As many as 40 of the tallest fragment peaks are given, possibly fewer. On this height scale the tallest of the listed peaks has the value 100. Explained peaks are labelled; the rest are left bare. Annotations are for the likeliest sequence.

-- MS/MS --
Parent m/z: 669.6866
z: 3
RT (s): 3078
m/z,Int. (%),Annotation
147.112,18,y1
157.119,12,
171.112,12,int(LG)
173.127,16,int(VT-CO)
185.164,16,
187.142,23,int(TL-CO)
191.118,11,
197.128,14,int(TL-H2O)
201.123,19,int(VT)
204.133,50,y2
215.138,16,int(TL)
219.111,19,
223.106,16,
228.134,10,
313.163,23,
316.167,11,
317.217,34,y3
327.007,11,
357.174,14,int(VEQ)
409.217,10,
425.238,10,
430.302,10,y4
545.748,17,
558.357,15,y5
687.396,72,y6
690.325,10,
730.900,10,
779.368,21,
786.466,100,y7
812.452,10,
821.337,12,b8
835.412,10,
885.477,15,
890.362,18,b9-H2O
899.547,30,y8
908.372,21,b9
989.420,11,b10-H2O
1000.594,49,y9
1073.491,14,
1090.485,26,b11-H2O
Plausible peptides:
- GPGTTMEFSVTLVEQLLGK (almost certain)
PTMs: none; Molecular formula: C89H147N21O29S; Calculated mass: 2006.0394 Da; Matched intensity: 69%; Cleavages seen: 11 of 18; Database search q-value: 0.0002; Precursor neutral mass: 2006.038 Da; Residues the ladder does not order: G1-F8

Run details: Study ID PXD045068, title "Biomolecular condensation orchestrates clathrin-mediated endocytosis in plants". The sample is from Arabidopsis thaliana. Recorded for this sample: strain: PSB-D; material: cell suspension culture. The protease used was trypsin. Spectrometer: Q Exactive.